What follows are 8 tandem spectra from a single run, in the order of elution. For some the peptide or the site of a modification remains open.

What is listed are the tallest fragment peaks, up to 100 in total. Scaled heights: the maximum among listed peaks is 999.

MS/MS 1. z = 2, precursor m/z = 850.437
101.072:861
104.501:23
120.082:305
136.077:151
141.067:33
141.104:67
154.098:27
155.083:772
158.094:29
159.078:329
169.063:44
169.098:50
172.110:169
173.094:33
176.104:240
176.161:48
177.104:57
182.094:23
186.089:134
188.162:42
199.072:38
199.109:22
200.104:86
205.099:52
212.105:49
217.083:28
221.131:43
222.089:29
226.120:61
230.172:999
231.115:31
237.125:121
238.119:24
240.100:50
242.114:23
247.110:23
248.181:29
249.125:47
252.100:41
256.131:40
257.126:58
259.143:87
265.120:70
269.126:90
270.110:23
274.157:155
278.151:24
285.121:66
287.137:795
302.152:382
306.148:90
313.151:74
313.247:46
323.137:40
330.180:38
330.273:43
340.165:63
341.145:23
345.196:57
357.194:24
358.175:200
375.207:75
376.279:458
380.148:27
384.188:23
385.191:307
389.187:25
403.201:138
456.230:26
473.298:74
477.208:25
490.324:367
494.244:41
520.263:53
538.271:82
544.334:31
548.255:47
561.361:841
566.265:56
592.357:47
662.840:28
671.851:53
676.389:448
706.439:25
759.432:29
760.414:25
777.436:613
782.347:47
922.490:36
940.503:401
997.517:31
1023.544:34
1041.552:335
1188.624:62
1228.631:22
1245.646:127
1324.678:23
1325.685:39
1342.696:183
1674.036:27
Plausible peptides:
1. TGQAPGFTYTDANK[TMT6plex], 99%
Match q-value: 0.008; Measured neutral mass: 1698.859 Da
Peak identities: immonium Q at 101.07 | immonium F at 120.08 | immonium Y at 136.08 | b2-H2O at 141.07 | int AP-CO at 141.10 | int PG at 155.08 | int GQ-CO at 158.09 | b2 at 159.08 | int AP at 169.10 | int QA-CO at 172.11 | int GF-CO at 177.10 | int GQ at 186.09 | int TD-H2O at 199.07 | int QA at 200.10 | int GF at 205.10 | int TD at 217.08 | int FT-CO at 221.13 | int APG at 226.12 | intact tag at 230.17 | int FT-H2O at 231.12 | int TY-CO at 237.13 | int TY-H2O at 247.11 | int FT at 249.13 | int GQA at 257.13 | a3 at 259.14 | int TY at 265.12 | b3-H2O at 269.13 | b3-NH3 at 270.11 | b3 at 287.14 | int PGF at 302.15 | int GFT at 306.15 | a4 at 330.18 | b4-H2O at 340.17 | b4-NH3 at 341.15 | b4 at 358.18 | y1 at 376.28 | int YTD at 380.15 | int PGFT at 403.20 | y2-NH3 at 473.30 | y2 at 490.32 | b6-H2O at 494.24 | y3-NH3 at 544.33 | y3 at 561.36 | int PGFTY at 566.27 | y10-H2O 2+ at 662.84 | y10 2+ at 671.85 | y4 at 676.39 | y5-H2O at 759.43 | y5-NH3 at 760.41 | y5 at 777.44 | y6-H2O at 922.49 | y6 at 940.50 | y7-H2O at 1023.54 | y7 at 1041.55 | y8 at 1188.62 | y9 at 1245.65 | y10-H2O at 1324.68 | y10 at 1342.70

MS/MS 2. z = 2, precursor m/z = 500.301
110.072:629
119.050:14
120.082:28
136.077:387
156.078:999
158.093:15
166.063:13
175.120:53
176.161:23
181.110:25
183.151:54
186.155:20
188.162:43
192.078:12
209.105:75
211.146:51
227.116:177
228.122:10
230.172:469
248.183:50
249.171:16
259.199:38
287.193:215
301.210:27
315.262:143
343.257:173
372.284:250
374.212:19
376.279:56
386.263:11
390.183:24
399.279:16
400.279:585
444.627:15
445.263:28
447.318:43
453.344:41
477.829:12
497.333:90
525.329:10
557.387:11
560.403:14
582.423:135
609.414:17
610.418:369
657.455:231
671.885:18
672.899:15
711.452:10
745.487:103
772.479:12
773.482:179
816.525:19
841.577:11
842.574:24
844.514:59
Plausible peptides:
1. [TMT6plex]-GLPLYAH, 98%
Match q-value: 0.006; Measured neutral mass: 998.587 Da
Peak identities: immonium H at 110.07 | immonium Y at 136.08 | y1 at 156.08 | int LP-CO at 183.15 | y2-H2O at 209.11 | int LP at 211.15 | y2 at 227.12 | intact tag at 230.17 | a1 at 259.20 | b1 at 287.19 | a2 at 372.28 | int PLY at 374.21 | y3 at 390.18 | b2 at 400.28 | b3 at 497.33 | a4 at 582.42 | b4 at 610.42 | a5 at 745.49 | b5 at 773.48 | a6 at 816.53 | b6 at 844.51

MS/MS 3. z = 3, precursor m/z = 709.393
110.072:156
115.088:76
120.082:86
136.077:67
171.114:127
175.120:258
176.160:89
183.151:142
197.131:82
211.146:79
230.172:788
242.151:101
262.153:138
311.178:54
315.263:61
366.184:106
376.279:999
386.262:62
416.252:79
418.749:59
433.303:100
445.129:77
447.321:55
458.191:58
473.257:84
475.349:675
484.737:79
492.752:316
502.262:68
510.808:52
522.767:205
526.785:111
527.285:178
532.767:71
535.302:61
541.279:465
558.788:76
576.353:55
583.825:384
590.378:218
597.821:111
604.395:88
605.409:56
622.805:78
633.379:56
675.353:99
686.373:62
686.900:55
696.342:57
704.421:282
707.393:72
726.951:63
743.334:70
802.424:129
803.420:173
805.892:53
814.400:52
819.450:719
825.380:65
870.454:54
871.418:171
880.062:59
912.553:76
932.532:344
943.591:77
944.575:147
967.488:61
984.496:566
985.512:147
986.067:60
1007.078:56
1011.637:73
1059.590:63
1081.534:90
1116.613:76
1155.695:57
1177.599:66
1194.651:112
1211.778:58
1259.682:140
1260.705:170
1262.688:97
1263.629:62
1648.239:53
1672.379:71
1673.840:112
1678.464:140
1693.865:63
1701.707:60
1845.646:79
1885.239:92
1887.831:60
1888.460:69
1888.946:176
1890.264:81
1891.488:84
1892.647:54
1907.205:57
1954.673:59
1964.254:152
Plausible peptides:
1. IGASLQHYNPLIDNDVK[TMT6plex], 99%
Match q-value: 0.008; Measured neutral mass: 2125.157 Da
Peak identities: immonium H at 110.07 | immonium Y at 136.08 | b2 at 171.11 | int PL-CO at 183.15 | int PL at 211.15 | intact tag at 230.17 | b3 at 242.15 | b4-H2O at 311.18 | y1 at 376.28 | int IDND at 458.19 | y2 at 475.35 | b9 2+ at 492.75 | b10-NH3 2+ at 532.77 | b10 2+ at 541.28 | y3 at 590.38 | b11 2+ at 597.82 | y4 at 704.42 | b7 at 707.39 | y5-NH3 at 802.42 | y5 at 819.45 | b8 at 870.45 | y6 at 932.53 | b9 at 984.50 | b11-NH3 at 1177.60

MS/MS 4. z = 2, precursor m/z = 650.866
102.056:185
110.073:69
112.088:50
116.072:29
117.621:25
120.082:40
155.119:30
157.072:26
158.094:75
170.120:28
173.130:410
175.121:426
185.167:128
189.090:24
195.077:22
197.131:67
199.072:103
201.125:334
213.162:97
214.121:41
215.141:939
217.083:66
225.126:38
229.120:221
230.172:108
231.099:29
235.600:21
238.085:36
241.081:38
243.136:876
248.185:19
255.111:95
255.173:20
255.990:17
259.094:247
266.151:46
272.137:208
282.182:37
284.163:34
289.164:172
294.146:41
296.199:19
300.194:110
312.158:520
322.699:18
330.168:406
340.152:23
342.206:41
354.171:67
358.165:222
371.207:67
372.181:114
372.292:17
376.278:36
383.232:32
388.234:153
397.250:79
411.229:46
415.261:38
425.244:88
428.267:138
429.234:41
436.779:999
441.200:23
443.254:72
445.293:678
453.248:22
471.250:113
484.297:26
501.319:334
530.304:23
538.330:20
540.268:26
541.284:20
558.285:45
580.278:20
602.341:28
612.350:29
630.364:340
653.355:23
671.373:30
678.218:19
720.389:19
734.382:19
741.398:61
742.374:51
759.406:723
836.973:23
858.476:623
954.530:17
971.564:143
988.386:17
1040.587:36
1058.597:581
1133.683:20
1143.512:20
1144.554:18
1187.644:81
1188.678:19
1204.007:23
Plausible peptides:
1. LESLVEELVNR, 99%
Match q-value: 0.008; Measured neutral mass: 1299.717 Da
Peak identities: immonium E at 102.06 | immonium R-NH3 at 112.09 | y1-NH3 at 158.09 | int SL-CO at 173.13 | y1 at 175.12 | int LV-CO at 185.17 | int ES-CO at 189.09 | int ES-H2O at 199.07 | int SL at 201.13 | int LV at 213.16 | int VN at 214.12 | a2 at 215.14 | int ES at 217.08 | b2-H2O at 225.13 | int VE at 229.12 | int EE-CO at 231.10 | b2 at 243.14 | int EE at 259.09 | y2-NH3 at 272.14 | int SLV-H2O at 282.18 | y2 at 289.16 | int SLV at 300.19 | b3-H2O at 312.16 | b3 at 330.17 | int VEE-H2O at 340.15 | int LVE at 342.21 | int EEL-H2O at 354.17 | int VEE at 358.17 | y3-NH3 at 371.21 | int EEL at 372.18 | y3 at 388.23 | a4 at 415.26 | b4-H2O at 425.24 | b4 at 443.25 | int LVEE at 471.25 | y4-NH3 at 484.30 | y4 at 501.32 | y5-H2O at 612.35 | y5 at 630.36 | b6-H2O at 653.36 | b6 at 671.37 | y6-H2O at 741.40 | y6-NH3 at 742.37 | y6 at 759.41 | y7 at 858.48 | y8-NH3 at 954.53 | y8 at 971.56 | y9-H2O at 1040.59 | y9 at 1058.60 | y10 at 1187.64

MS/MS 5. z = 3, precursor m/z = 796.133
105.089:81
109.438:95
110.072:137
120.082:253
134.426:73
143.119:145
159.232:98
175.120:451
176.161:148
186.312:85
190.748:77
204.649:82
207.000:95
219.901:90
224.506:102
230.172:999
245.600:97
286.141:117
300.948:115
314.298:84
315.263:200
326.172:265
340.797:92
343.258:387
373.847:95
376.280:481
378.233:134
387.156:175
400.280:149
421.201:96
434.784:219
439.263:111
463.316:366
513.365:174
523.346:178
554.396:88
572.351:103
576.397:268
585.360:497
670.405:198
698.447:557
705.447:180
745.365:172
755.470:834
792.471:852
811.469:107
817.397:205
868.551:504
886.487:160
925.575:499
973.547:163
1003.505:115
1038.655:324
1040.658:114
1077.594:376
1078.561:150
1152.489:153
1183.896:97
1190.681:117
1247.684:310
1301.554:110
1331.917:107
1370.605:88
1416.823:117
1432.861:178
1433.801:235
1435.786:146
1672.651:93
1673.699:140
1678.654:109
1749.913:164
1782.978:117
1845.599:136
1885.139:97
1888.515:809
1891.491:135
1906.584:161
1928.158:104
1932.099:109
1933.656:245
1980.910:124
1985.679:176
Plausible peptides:
1. [TMT6plex]-AANVIGIGIN[Deamidated]GVDAVSELSK[TMT6plex], 85%
Measured neutral mass: 2385.377 Da
Peak identities: intact tag at 230.17 | int GIN[Deamidated] at 286.14 | y1 at 376.28 | int N[Deamidated]GVD at 387.16 | y2 at 463.32 | y3 at 576.40 | b4 at 585.36 | b5 at 698.45 | y4 at 705.45 | b6 at 755.47 | y5 at 792.47 | b7 at 868.55 | b8 at 925.58 | b9 at 1038.66 | y8 at 1077.59

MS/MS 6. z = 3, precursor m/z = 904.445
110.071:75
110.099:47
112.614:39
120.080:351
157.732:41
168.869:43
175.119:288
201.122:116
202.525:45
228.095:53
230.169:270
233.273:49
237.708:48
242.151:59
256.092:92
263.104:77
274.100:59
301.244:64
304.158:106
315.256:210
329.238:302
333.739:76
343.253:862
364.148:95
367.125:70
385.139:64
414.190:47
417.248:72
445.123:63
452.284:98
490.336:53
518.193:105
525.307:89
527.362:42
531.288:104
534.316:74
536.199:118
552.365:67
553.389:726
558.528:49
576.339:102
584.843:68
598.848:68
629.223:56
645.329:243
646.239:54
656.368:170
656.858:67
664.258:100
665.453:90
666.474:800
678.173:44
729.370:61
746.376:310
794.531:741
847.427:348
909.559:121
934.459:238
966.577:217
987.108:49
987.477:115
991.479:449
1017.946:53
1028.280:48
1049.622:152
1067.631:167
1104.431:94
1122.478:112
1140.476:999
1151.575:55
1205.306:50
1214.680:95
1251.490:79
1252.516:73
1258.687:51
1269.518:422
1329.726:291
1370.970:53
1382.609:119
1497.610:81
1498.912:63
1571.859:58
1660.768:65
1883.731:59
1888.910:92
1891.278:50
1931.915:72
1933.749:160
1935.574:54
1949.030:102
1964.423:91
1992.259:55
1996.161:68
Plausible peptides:
1. [+229.1629]-IPLLQN[+0.9840]GTFDLEC[+45.9877]GSTTNNLER, 90%
Measured neutral mass: 2710.313 Da
Peak identities: immonium F at 120.08 | y1 at 175.12 | intact tag at 230.17 | int LQ at 242.15 | int FD at 263.10 | y2 at 304.16 | a1 at 315.26 | b1 at 343.25 | int TFD at 364.15 | y3 at 417.25 | int PLLQ at 452.28 | y4 at 531.29 | b3 at 553.39 | y5 at 645.33 | b4 at 666.47 | y6 at 746.38 | b5 at 794.53 | y7 at 847.43 | b6 at 909.56 | y8 at 934.46 | b7 at 966.58 | y9 at 991.48 | b8-H2O at 1049.62 | b8 at 1067.63 | y10-H2O at 1122.48 | y10 at 1140.48 | b9 at 1214.68 | y11-H2O at 1251.49 | y11 at 1269.52 | b10 at 1329.73 | y12 at 1382.61 | y13 at 1497.61 | b12 at 1571.86

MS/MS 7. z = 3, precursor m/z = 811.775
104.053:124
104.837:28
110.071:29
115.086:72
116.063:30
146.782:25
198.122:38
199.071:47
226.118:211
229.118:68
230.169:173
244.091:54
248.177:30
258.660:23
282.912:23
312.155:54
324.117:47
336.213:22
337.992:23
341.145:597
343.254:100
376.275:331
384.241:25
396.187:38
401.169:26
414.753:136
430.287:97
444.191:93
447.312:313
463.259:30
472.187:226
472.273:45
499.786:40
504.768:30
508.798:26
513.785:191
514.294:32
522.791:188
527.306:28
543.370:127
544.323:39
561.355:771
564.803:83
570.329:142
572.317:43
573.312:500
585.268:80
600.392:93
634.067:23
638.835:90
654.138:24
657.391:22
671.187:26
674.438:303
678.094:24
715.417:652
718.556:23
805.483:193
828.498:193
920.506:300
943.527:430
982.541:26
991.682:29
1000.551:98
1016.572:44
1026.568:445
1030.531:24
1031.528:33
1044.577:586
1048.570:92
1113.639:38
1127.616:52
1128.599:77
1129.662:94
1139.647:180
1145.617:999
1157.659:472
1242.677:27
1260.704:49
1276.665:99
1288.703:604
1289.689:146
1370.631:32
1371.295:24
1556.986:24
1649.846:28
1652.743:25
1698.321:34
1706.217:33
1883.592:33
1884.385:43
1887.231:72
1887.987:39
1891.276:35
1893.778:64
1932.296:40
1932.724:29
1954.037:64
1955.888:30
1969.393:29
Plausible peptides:
1. [TMT6plex]-LSLGDLDTLMPQDMINAK[TMT6plex], 90%
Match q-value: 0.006; Measured neutral mass: 2432.303 Da
Peak identities: immonium M at 104.05 | int PQ-CO at 198.12 | int PQ at 226.12 | int DL at 229.12 | intact tag at 230.17 | int QD at 244.09 | int PQD at 341.15 | b1 at 343.25 | y1 at 376.28 | int GDLD at 401.17 | b2 at 430.29 | y2 at 447.31 | int MPQD at 472.19 | b3 at 543.37 | y3-NH3 at 544.32 | y3 at 561.36 | y8-NH3 2+ at 564.80 | y8 2+ at 573.31 | int PQDMI at 585.27 | b4 at 600.39 | y9 2+ at 638.84 | y4 at 674.44 | b5 at 715.42 | y5 at 805.48 | b6 at 828.50 | y6 at 920.51 | b7 at 943.53 | b8-H2O at 1026.57 | y7-NH3 at 1031.53 | b8 at 1044.58 | y7 at 1048.57 | y8-H2O at 1127.62 | y8-NH3 at 1128.60 | a9 at 1129.66 | b9-H2O at 1139.65 | y8 at 1145.62 | b9 at 1157.66 | a10 at 1260.70 | y9 at 1276.67 | b10 at 1288.70

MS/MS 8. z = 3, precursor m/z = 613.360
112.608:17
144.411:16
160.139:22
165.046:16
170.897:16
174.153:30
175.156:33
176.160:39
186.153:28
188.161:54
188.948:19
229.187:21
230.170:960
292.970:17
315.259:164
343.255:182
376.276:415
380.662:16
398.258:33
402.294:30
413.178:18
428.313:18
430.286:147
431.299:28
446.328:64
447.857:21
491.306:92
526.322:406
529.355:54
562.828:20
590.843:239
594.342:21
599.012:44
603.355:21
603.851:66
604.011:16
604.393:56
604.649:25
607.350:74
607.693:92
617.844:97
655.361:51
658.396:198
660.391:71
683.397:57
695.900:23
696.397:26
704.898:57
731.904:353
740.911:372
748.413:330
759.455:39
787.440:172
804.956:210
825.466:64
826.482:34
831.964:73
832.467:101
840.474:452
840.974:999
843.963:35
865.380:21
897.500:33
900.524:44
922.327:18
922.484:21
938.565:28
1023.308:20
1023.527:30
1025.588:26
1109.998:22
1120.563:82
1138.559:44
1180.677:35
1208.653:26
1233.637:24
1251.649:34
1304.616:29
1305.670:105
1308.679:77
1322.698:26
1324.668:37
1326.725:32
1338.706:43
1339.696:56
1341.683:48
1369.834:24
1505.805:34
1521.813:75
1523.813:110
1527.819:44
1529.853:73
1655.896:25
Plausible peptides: none found
Measured neutral mass: 1837.058 Da

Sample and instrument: A single TMT-labelled proteomics run of an Erwinia sample, apparently testing acquisition settings (Top10 HCD, isolation width 2, stepped collision energy 45, 60 min gradient). TMT-labelled peptides; LC-MS/MS with Top10 HCD, isolation window 2, stepped collision energy 45, 60 min gradient. Digested with trypsin. The spectra were recorded with HCD fragmentation.